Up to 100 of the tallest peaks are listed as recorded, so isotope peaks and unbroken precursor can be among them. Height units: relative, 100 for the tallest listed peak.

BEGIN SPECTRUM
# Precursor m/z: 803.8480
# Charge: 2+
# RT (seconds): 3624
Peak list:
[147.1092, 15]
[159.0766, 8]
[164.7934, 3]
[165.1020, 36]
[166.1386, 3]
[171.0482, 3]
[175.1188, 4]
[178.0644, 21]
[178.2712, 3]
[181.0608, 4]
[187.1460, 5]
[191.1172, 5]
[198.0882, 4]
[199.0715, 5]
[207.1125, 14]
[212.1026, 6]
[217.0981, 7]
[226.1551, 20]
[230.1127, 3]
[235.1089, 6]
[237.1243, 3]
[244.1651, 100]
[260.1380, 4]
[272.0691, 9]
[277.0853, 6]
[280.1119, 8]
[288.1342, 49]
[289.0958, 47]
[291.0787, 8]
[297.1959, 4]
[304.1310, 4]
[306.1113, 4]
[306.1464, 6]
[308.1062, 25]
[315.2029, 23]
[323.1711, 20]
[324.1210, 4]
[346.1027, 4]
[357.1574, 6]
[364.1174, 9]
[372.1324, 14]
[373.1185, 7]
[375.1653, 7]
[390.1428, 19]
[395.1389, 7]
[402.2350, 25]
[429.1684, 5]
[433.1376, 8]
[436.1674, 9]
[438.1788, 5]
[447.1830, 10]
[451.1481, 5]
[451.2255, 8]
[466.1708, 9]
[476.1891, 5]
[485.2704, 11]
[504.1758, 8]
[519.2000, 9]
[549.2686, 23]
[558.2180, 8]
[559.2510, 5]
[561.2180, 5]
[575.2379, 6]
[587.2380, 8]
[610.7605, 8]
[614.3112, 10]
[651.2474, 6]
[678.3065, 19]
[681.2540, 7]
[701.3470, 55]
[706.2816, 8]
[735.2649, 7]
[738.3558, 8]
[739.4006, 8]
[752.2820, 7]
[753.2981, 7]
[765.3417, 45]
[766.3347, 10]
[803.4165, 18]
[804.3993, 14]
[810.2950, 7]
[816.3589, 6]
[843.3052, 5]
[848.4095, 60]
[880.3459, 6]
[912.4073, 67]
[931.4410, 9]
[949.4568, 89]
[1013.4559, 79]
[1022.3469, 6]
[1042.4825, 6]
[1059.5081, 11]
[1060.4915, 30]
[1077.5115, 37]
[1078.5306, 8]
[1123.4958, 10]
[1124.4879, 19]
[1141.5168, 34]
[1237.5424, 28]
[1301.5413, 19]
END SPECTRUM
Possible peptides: {"ASFC(cam)QTFSEM(ox)SAPK": "99%"}
Modifications: carbamidomethylation on C4 and oxidation on M10
Molecular formula: C68H103N17O24S2
Theoretical neutral mass: 1605.6803 Da
Precursor mass error: +0.7 ppm
Matched intensity: 60%
Protein match: Cytochrome c oxidase subunit 4 (g.12191, A0A1B6GJI5)
Position in protein: 93-106
Neutral mass: 1605.681 Da
Residues whose order the peaks leave open: A1-S2, P13-K14
Explained peaks:
- y2, 244.1651
- y3, 315.2029
- y4, 402.2350
- y5, 549.2686
- y6, 678.3065
- y7, 765.3417
- y8, 912.4073
- y9, 1013.4559
- y10, 1141.5168
- y11, 1301.5413
- b2, 159.0766
- b3, 306.1464
- b4, 466.1708
- y2-18, 226.1551
- y5-64, 485.2704
- y6-64, 614.3112
- y7-64, 701.3470
- y8-64, 848.4095
- y9-64, 949.4568
- y10-64, 1077.5115
- y10-18, 1123.4958
- y10-17, 1124.4879
- y11-64, 1237.5424
- b3-18, 288.1342
- a4, 438.1788
- internal M(ox)SA, 306.1113
- internal SEM(ox)-18, 346.1027
- internal SEM(ox), 364.1174
- internal C(cam)QT-18, 372.1324
- internal C(cam)QT, 390.1428
- internal SFC(cam), 395.1389
- internal SEM(ox)S, 451.1481

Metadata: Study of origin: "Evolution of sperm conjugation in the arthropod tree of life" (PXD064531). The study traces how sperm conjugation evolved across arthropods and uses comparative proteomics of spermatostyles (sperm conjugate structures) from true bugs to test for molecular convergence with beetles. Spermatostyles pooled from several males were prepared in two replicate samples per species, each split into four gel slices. Sample details: organism: Cuerna striata; material: spermatostyles (pooled from several males); extract: SDS-PAGE gel slice, in-gel tryptic digest; fraction: gel slice 3. Protease: trypsin. Recorded on Orbitrap Fusion Lumos.